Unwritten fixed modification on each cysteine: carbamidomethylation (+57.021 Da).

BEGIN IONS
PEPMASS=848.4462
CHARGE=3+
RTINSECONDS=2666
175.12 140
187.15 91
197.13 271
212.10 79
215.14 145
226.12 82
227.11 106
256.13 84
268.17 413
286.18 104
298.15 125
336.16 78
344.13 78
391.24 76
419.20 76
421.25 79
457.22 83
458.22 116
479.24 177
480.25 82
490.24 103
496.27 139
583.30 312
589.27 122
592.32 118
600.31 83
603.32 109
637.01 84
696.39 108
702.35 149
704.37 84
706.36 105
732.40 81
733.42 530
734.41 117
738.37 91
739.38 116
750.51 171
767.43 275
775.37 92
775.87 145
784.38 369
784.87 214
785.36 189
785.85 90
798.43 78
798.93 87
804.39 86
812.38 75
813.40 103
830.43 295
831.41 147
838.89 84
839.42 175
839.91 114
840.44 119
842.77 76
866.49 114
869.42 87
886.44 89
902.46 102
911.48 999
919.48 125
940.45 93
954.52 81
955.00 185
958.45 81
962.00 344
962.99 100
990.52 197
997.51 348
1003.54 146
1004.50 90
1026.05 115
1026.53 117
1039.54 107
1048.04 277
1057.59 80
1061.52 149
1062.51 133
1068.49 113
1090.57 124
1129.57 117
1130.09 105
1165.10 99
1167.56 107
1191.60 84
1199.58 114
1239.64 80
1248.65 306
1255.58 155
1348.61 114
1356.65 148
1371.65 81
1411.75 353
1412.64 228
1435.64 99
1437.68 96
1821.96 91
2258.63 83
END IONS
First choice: LTAYTATPEAIYGTSHVAISPSHR
Confidence: 99%
Molecular formula: C113H175N31O36
Theoretical neutral mass: 2542.2816 Da
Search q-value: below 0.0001
From protein: Leucine--tRNA ligase, mitochondrial (LARS2, Q15031)
Residues: 296-319
Neutral mass: 2542.317 Da
Peak annotations: [(175.12, "y1"), (187.15, "a2"), (197.13, "b2-H2O"), (215.14, "b2"), (227.11, "internal-PE"), (268.17, "b3-H2O"), (286.18, "b3"), (336.16, "internal-TAY"), (479.24, "y4-NH3"), (496.27, "y4"), (583.30, "y5"), (603.32, "b6-H2O"), (696.39, "y6"), (704.37, "b7-H2O"), (706.36, "y13^2"), (767.43, "y7"), (798.43, "y15^2"), (839.42, "b16^2"), (842.77, "p-NH3^3"), (866.49, "y8"), (902.46, "y17-H2O^2"), (911.48, "y17^2"), (962.00, "y18^2"), (997.51, "y19^2"), (1003.54, "y9"), (1039.54, "y20-NH3^2"), (1048.04, "y20^2"), (1090.57, "y10"), (1129.57, "y21^2"), (1165.10, "y22^2"), (1248.65, "y12"), (1411.75, "y13"), (1821.96, "y17")]

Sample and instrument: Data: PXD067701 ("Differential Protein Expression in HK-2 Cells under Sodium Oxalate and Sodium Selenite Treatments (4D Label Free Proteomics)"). The sample comes from Homo sapiens. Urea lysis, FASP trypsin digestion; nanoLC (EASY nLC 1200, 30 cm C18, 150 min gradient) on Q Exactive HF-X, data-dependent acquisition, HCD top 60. Conditions of this sample: strain: HK-2; material: cells. The sample was digested using trypsin. The experiment used HCD for fragmentation.